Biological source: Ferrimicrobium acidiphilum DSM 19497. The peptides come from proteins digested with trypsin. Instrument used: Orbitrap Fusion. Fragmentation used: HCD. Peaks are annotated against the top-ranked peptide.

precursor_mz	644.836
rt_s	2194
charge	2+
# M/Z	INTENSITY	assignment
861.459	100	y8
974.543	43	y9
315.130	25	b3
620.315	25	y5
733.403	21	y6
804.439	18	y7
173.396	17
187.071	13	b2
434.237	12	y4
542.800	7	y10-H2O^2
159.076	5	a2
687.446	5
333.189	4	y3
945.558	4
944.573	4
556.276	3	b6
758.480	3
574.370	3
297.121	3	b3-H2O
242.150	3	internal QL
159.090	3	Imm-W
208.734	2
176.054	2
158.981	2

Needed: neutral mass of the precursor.
Applying (m/z − 1.00728) × 2 yields 1287.657 Da.

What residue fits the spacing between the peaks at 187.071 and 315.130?
With a residue mass of 128.059, glutamine (Q) matches the gap of 128.059.

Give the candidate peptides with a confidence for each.
DAQLGALWTASR
How sure: firm, 99%

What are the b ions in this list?
b2, b3 and b6.

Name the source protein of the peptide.
Cytochrome aa3 subunit 3 (FEAC_24980, A0A0D8FRA8), residues 22 to 33.

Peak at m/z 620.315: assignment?
m/z 620.315 is y5: the last 5 residues (WTASR), charge 1+.

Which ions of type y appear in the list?
y3, y4, y5, y6, y7, y8 and y9.